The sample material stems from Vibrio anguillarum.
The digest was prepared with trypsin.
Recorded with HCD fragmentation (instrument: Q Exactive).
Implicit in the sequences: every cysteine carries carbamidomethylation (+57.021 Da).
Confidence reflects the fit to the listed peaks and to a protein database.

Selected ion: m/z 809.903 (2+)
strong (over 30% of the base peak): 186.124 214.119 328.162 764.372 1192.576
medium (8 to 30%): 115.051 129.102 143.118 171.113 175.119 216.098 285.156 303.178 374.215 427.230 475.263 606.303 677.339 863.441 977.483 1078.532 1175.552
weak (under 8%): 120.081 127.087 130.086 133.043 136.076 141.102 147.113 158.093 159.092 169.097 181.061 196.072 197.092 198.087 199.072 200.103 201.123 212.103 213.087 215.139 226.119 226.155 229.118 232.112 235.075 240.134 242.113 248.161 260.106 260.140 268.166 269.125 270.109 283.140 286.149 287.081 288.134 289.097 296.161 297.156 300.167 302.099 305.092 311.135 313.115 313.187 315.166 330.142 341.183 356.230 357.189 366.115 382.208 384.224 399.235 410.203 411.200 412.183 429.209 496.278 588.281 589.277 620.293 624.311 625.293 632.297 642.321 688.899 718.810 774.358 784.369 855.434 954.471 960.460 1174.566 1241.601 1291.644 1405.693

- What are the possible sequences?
  [Carbamyl]-AVNVNTNVSAMTAQR [fairly confident, 85%]

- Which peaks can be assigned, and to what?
  175.119 y1; 303.178 y2; 374.215 y3; 475.263 y4; 606.303 y5; 677.339 y6; 764.372 y7; 863.441 y8; 977.483 y9; 1078.532 y10; 1192.576 y11; 1291.644 y12; 1405.693 y13; 115.051 b1; 214.119 b2; 328.162 b3; 427.230 b4; 642.321 b6; 855.434 b8; 158.093 y1-NH3; 286.149 y2-NH3; 357.189 y3-NH3; 589.277 y5-NH3; 960.460 y9-NH3; 1174.566 y11-H2O; 1175.552 y11-NH3; 311.135 b3-NH3; 410.203 b4-NH3; 624.311 b6-H2O; 625.293 b6-NH3; 186.124 a2; 300.167 a3; 399.235 a4; 198.087 int(NT-H2O); 200.103 int(AQ); 216.098 int(NT); 297.156 int(VNT-H2O); 313.187 int(VNV); 315.166 int(VNT); 330.142 int(NTN); 429.209 int(NVNT)

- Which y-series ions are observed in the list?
  y1, y2, y3, y4, y5, y6, y7, y8, y9, y10, y11, y12 and y13.